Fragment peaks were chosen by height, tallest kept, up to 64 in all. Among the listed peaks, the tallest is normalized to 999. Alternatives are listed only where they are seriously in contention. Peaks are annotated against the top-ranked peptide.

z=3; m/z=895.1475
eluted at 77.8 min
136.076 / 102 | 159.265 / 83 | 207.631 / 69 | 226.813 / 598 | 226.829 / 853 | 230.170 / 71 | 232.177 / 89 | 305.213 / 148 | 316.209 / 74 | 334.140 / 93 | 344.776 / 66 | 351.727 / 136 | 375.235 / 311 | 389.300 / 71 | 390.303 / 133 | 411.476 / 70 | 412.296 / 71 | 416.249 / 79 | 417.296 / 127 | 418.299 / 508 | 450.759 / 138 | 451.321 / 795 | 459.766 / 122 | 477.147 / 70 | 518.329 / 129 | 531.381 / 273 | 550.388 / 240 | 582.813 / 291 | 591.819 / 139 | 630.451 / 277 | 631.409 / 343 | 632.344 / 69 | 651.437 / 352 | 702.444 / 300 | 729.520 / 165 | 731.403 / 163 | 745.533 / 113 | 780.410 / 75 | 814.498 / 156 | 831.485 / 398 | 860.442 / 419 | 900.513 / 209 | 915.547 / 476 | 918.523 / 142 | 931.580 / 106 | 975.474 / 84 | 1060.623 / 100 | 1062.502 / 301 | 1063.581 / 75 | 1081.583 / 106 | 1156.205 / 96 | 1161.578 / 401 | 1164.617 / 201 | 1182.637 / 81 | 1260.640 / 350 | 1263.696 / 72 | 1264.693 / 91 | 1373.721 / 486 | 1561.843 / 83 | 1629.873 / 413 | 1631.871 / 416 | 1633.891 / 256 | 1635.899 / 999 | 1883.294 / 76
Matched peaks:
Y immonium 136.076
intact tag 305.213
y1 451.321
b2 518.329
y2 550.388
b3 631.409
y3 651.437
b4 702.444
y4 814.498
b5 831.485
b6-H2O 900.513
y5 915.547
b6 918.523
b7-H2O 1063.581
b7 1081.583
b8-H2O 1164.617
b8 1182.637
b9-H2O 1263.696
b9-H2O M+1 1264.693
First choice: (tmtpro)-NVLAESYTVSDDGITYTVK(tmtpro) (confidence 99%)
Mods: a TMTpro tag on the N-terminus and a TMTpro tag on K19
Molecular formula: C107[13C]14H193N23[15N]4O40
Calculated monoisotopic mass: 2682.4249 Da
Mass error: -1.6 ppm
Explained intensity: 31%
Cleavages seen: 12 of 18
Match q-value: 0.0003
Residues the ladder does not order: N1-V2, V9-I14
Looks chimeric with: (tmtpro)-IIVVSDEVAADTVR (2+), giving y3 375.235, b2 531.381, b3 630.451, b4 729.520, y7 731.403, y8 860.442, b6 931.580, y9 975.474, b7 1060.623, y10 1062.502, y11 1161.578, y12 1260.640, y13 1373.721

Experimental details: The digestion used trypsin. Data were collected on Orbitrap Fusion Lumos.